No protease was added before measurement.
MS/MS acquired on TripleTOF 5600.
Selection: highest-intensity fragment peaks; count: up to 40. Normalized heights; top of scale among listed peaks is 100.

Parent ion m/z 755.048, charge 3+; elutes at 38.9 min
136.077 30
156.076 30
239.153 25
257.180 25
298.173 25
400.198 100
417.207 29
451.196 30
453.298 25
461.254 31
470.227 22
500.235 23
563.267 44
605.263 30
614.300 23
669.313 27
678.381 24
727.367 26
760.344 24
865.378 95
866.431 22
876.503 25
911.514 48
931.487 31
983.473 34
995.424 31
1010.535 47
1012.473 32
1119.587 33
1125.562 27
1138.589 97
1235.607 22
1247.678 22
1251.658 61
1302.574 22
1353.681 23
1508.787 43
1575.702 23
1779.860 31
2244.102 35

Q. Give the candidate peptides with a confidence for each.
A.
1. SPLYLAHEVQLFSSQYPFH (confidence 99%)

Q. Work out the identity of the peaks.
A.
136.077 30 imm. Y
156.076 30 y1
239.153 25 unassigned
257.180 25 unassigned
298.173 25 b3
400.198 100 y3
417.207 29 unassigned
451.196 30 unassigned
453.298 25 unassigned
461.254 31 b4
470.227 22 unassigned
500.235 23 unassigned
563.267 44 y4
605.263 30 unassigned
614.300 23 unassigned
669.313 27 unassigned
678.381 24 unassigned
727.367 26 unassigned
760.344 24 y6-18
865.378 95 y7
866.431 22 unassigned
876.503 25 unassigned
911.514 48 unassigned
931.487 31 unassigned
983.473 34 y16^2+
995.424 31 y8-17
1010.535 47 b9
1012.473 32 y8
1119.587 33 unassigned
1125.562 27 y9
1138.589 97 b10
1235.607 22 y10-18
1247.678 22 unassigned
1251.658 61 b11
1302.574 22 unassigned
1353.681 23 unassigned
1508.787 43 unassigned
1575.702 23 unassigned
1779.860 31 unassigned
2244.102 35 unassigned

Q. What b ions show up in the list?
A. b3, b4, b9, b10 and b11.

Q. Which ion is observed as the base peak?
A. m/z 400.198 is assigned as y3, that is, the last 3 residues (PFH), charge 1+.